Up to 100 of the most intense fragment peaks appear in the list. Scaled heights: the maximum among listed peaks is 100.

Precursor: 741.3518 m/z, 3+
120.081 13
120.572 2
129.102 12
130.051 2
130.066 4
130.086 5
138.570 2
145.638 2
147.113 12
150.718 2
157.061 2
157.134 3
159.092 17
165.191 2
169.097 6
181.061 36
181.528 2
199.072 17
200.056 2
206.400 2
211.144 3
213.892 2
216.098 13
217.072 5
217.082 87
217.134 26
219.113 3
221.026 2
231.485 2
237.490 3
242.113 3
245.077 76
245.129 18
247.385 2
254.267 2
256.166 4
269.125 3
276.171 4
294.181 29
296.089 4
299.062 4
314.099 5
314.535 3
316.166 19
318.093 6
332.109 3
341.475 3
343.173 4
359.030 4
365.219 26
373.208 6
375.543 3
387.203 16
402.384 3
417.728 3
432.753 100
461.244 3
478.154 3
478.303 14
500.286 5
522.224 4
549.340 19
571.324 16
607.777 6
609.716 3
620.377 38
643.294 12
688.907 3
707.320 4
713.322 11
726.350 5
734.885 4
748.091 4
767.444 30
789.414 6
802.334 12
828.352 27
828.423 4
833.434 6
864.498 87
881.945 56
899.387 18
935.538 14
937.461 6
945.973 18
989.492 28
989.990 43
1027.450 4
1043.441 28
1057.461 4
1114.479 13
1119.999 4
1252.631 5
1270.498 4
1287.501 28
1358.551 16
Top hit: DESQGERPASDDAPFAALAFK
Conf.: 99%
Runners-up: -
Matched intensity: 77%
Bond coverage: 16 of 20
Species: Candidatus Thiodictyon
Observed mass: 2221.034 Da
Fragment matches: 120.08 is imm F, 129.10 is y1-H2O, 130.09 is y1-NH3, 147.11 is y1, 169.10 is int(PA), 216.10 is int(SQ), 217.08 is a2, 217.13 is int(PF-CO), 219.11 is int(FA), 245.08 is b2, 245.13 is int(PF), 256.17 is int(AAL), 276.17 is y2-H2O, 294.18 is y2, 314.10 is b3-H2O, 316.17 is int(APF), 318.09 is int(SDD), 332.11 is b3, 343.17 is int(GER), 365.22 is y3, 387.20 is int(APFA), 432.75 is y8++, 478.30 is y4, 500.29 is int(PFAAL), 549.34 is y5, 571.32 is int(PFAALA), 620.38 is y6, 767.44 is y7, 802.33 is b7, 828.35 is b16-H2O++, 864.50 is y8, 881.95 is y17++, 899.39 is b8, 935.54 is y9, 937.46 is y18-NH3++, 945.97 is y18++, 989.49 is y19++, 989.99 is y19++ isotope, 1057.46 is b10, 1252.63 is y12, 1287.50 is b12, 1358.55 is b13

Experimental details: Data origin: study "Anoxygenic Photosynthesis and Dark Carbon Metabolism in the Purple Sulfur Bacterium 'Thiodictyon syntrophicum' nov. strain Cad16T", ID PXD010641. Sample species: Candidatus Thiodictyon syntrophicum str. Cad16. Recorded for this sample: strain: Cad16T; genome: GCA_002813775.1; material: cells from in situ dialysis bag culture; medium: autotrophic Pfennig's medium II; setting: Lake Cadagno chemocline, in situ. The enzyme used for digestion was trypsin. The spectra come from Q Exactive, and fragmentation was by HCD.